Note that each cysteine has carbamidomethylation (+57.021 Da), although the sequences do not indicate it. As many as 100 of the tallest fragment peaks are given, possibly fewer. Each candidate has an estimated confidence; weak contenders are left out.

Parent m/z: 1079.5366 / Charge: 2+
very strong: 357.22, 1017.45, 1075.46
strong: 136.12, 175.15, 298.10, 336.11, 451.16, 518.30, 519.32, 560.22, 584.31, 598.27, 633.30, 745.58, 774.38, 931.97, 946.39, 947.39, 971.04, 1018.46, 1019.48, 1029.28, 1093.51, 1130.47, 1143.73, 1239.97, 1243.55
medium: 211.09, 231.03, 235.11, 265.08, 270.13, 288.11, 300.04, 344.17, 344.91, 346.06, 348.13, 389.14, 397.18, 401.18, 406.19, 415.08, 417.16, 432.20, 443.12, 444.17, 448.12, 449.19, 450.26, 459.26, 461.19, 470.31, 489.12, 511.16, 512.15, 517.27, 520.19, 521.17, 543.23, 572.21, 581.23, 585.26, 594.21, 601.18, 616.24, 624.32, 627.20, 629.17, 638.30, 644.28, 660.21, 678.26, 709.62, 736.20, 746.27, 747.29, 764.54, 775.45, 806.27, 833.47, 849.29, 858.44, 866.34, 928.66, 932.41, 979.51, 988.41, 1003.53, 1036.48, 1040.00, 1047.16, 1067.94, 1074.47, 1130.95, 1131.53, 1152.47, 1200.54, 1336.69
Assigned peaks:
357.22	y3 +PIK
470.31	y4 +L
584.31	y5 +N
747.29	y6 +Y
1003.53	y8 +QQ
1074.47	y9 +A
451.16	b4
858.44	y7-NH3
Leading candidate: YGETLCVNFAQQYNLPIK, 90%
Modifications: only the fixed ones | Calculated mass: 2157.0565 Da | Matched intensity: 11% | Cleavages seen: 7 of 17 | Protein match: NAD-dependent epimerase/dehydratase (Tery_2262, Q112T4) | Observed mass: 2157.059 Da | Residues the ladder does not order: Y1-T4, L5-F9, P16-K18

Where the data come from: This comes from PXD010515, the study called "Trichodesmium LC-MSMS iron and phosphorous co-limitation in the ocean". Sample: Trichodesmium erythraeum IMS101. Recorded for this sample: strain: IMS101. Proteins were digested with trypsin. The mass spectrometer was Orbitrap Fusion. Expect fragment mass errors of up to 0.5 m/z.